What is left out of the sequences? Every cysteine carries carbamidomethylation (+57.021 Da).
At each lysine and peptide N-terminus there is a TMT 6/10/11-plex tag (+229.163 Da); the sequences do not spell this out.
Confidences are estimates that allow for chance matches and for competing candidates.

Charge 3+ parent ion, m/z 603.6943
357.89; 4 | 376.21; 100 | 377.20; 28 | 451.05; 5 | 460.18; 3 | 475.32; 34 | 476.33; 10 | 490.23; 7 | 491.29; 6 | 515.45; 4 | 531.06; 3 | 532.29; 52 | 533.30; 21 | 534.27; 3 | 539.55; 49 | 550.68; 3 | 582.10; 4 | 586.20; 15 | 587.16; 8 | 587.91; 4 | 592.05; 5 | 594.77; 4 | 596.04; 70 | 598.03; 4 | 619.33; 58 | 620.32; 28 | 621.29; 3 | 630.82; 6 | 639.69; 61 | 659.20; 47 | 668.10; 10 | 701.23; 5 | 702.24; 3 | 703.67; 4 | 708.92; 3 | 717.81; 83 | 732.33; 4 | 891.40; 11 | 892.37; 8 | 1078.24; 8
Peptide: IFSSVQWLSGVK [confident, 99%]
Molecular formula: C80[13C]8H139N17[15N]2O21
Matched intensity: 81%
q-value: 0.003
Protein match: (E3-independent) E2 ubiquitin-conjugating enzyme (UBE2O, Q9C0C9)
Protein positions: 272-283
Protein's organism: Homo sapiens
Neutral mass: 1808.061 Da
Order not shown by the fragments: I1-F2, S3-Q6
Explained peaks:
357.89; 4 <?> | 376.21; 100 <y1+> | 377.20; 28 <y1+ isotope> | 451.05; 5 <?> | 460.18; 3 <y6++> | 475.32; 34 <y2+> | 476.33; 10 <y2+ isotope> | 490.23; 7 <b2+> | 491.29; 6 <?> | 515.45; 4 <?> | 531.06; 3 <?> | 532.29; 52 <y3+> | 533.30; 21 <y3+ isotope> | 534.27; 3 <?> | 539.55; 49 <b7++> | 550.68; 3 <?> | 582.10; 4 <?> | 586.20; 15 <?> | 587.16; 8 <?> | 587.91; 4 <?> | 592.05; 5 <?> | 594.77; 4 <?> | 596.04; 70 <b8++> | 598.03; 4 <?> | 619.33; 58 <y4+> | 620.32; 28 <y4+ isotope> | 621.29; 3 <?> | 630.82; 6 <?> | 639.69; 61 <b9++> | 659.20; 47 <?> | 668.10; 10 <b10++> | 701.23; 5 <?> | 702.24; 3 <?> | 703.67; 4 <?> | 708.92; 3 <?> | 717.81; 83 <b11++> | 732.33; 4 <y5+> | 891.40; 11 <b6+> | 892.37; 8 <b6+ isotope> | 1078.24; 8 <?>

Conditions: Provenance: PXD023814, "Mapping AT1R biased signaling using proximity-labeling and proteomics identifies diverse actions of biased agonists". The sample originates from Homo sapiens. The sample: material: cells (streptavidin-enriched proximity-labeled proteins); genotype: doxycycline-inducible AT1R-APEX overexpression; extract: biotin-streptavidin enrichment; method: TMT multiplexed labeling, Orbitrap. Protein digestion was performed with trypsin. Ion dissociation was performed by CID. Expect fragment mass errors of up to 0.5 m/z.